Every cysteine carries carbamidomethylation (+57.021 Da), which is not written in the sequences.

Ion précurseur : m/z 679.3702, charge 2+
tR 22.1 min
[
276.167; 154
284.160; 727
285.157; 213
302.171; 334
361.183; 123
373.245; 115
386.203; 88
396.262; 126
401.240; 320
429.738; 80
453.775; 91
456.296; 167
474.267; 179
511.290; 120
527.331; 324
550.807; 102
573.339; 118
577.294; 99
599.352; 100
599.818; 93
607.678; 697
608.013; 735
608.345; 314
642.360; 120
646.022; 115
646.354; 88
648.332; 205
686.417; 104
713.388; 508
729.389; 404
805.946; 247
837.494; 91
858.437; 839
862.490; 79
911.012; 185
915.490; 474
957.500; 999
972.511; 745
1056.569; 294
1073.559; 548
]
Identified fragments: 456.296 y4, 527.331 y5, 642.360 y6, 729.389 y7, 858.437 y8, 957.500 y9, 1056.569 y10, 302.171 b3, 401.240 b4, 284.160 b3-H2O, 373.245 a4
Rank 1: STLVVESDAPAIR (99%)
PTMs: none | Elemental formula: C58H100N16O21 | Calculated monoisotopic mass: 1356.7249 Da | Precursor mass error: +0.7 ppm | Intensity explained: 40% | Bond coverage: 7 of 12 | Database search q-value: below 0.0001 | Protein match: Transglutaminase-like superfamily domain protein (MXAN_5953, Q1CZT3) | Position in protein: 361-373 | Taxon: Myxococcus xanthus | Measured neutral mass: 1356.726 Da | Residues the ladder does not order: S1-L3, P10-R13

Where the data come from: Sample origin: Myxococcus xanthus DK 1622. Experimental condition: strain: DK1622 background; material: cells. Protease for the digest: trypsin. Instrument: Orbitrap Exploris 480; fragmentation: HCD.